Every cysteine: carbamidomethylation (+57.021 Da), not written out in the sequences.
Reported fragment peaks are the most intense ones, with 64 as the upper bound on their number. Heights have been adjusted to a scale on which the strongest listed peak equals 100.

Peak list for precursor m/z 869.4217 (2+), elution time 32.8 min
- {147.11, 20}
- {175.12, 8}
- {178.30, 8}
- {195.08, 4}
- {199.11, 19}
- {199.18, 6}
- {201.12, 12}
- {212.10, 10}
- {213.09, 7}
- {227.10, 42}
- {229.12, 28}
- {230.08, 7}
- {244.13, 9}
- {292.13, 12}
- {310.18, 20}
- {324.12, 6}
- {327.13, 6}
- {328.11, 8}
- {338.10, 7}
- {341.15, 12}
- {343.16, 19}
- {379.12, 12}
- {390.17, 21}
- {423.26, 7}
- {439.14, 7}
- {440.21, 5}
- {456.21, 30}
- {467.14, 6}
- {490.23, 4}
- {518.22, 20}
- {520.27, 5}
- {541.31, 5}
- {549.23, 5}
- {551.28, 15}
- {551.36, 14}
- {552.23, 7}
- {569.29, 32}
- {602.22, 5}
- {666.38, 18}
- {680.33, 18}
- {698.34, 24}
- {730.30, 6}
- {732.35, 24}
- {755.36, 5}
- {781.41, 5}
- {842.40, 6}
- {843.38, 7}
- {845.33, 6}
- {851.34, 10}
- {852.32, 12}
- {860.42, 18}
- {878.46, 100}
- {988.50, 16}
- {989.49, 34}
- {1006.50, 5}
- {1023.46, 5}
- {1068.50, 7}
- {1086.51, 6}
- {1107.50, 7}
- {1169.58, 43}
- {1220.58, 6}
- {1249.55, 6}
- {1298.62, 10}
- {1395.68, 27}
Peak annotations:
878.46,y7
1169.58,y9
227.10,int(PE)
989.49,y8-NH3
569.29,int(PDDKL)
456.21,int(PDDK)
229.12,b2
1395.68,y11
698.34,y11²⁺
732.35,int(PDDKLY)
390.17,int(PEY)
518.22,int(PEYQ)
310.18,y2
147.11,y1
199.11,int(PE-CO)
343.16,b3
666.38,y5
860.42,precursor-H2O²⁺
988.50,y8-H2O
551.36,y4
292.13,int(YQ)
341.15,int(NPE)
201.12,a2
1298.62,y10
212.10,int(NP)
244.13,int(DK)
328.11,int(PDD)
552.23,b5-NH3
230.08,int(DN)
213.09,int(PD)
423.26,y3
327.13,int(DNP)
440.21,b4
781.41,y6
755.36,y12²⁺
What it could be: {"IDNPEYQPDDKLYK": "secure"}
Mods: none
Formula: C78H116N18O27
Calculated mass: 1736.8257 Da
Precursor error: +1.8 ppm
Intensity explained: 77%
Bonds covered: 11 of 13
Termini: one end was not made by the enzyme
Order not shown by the fragments: I1-D2, Y6-Q7

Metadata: Coral skeleton with tissue was lysed in 5% SDS by brushing and tip sonication, then reduced (DTT), alkylated (CAA) and trypsin-digested on micro S-traps; label-free bottom-up LC-MS/MS on an Orbitrap Fusion Lumos. Conditions of this sample: organism: Meandrina meandrites; material: coral nubbin (tissue with skeleton). enzyme=trypsin. Which instrument? Orbitrap Fusion Lumos.